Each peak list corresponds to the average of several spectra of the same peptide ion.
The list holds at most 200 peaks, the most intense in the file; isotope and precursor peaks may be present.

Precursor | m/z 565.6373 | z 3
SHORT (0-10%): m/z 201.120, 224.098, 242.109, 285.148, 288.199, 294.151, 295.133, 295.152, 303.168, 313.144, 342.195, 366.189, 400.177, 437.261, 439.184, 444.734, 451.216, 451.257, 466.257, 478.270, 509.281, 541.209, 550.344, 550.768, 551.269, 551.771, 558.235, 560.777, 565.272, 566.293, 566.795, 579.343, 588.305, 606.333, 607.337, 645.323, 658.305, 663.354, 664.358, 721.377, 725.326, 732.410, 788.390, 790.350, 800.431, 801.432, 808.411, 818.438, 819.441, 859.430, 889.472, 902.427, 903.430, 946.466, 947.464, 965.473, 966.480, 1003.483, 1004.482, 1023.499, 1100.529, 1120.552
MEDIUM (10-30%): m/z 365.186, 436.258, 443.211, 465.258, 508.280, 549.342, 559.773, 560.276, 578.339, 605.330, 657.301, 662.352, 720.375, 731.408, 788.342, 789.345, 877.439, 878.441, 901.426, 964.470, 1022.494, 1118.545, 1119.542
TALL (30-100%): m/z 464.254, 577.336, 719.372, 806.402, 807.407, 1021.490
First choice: HGVAVIPGSASGGPGYIR - 99%
PTMs: none
Elemental formula: C75H119N23O22
Theoretical neutral mass: 1693.8900 Da
Share of listed intensity explained: 85%
Residues whose order the peaks leave open: H1-V3, I17-R18
Explained peaks: 224.10 = int(PGS-H2O), 242.11 = int(PGS), 288.20 = y2, 294.15 = b3, 295.15 = b3 isotope, 303.17 = y5(2+), 313.14 = int(PGSA), 365.19 = b4, 366.19 = b4 isotope, 400.18 = int(PGSAS), 436.26 = a5, 437.26 = a5 isotope, 451.26 = y3, 464.25 = b5, 465.26 = b5 isotope, 466.26 = b5 2nd isotope, 508.28 = y4, 509.28 = y4 isotope, 549.34 = a6, 550.34 = a6 isotope, 550.77 = y12-H2O(2+), 551.27 = y12-H2O(2+) isotope, 551.77 = y12-H2O(2+) 2nd isotope, 559.77 = y12(2+), 560.28 = y12(2+) isotope, 560.78 = y12(2+) 2nd isotope, 577.34 = b6, 578.34 = b6 isotope, 579.34 = b6 2nd isotope, 588.31 = y5-NH3, 605.33 = y5, 606.33 = y5 isotope, 607.34 = y5 2nd isotope, 645.32 = y6-NH3, 662.35 = y6, 663.35 = y6 isotope, 664.36 = y6 2nd isotope, 719.37 = y7, 720.38 = y7 isotope, 721.38 = y7 2nd isotope, 731.41 = b8, 732.41 = b8 isotope, 788.39 = y8-H2O, 800.43 = b9-H2O, 801.43 = b9-H2O isotope, 806.40 = y8, 807.41 = y8 isotope, 808.41 = y8 2nd isotope, 818.44 = b9, 819.44 = b9 isotope, 859.43 = y9-H2O, 877.44 = y9, 878.44 = y9 isotope, 889.47 = b10, 946.47 = y10-H2O, 947.46 = y10-H2O isotope, 964.47 = y10, 965.47 = y10 isotope, 966.48 = y10 2nd isotope, 1003.48 = y11-H2O, 1004.48 = y11-H2O isotope, 1021.49 = y11, 1022.49 = y11 isotope, 1023.50 = y11 2nd isotope, 1100.53 = y12-H2O, 1118.55 = y12, 1119.54 = y12 isotope, 1120.55 = y12 2nd isotope

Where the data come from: This one is from Zea mays. Fragmentation mode: CID.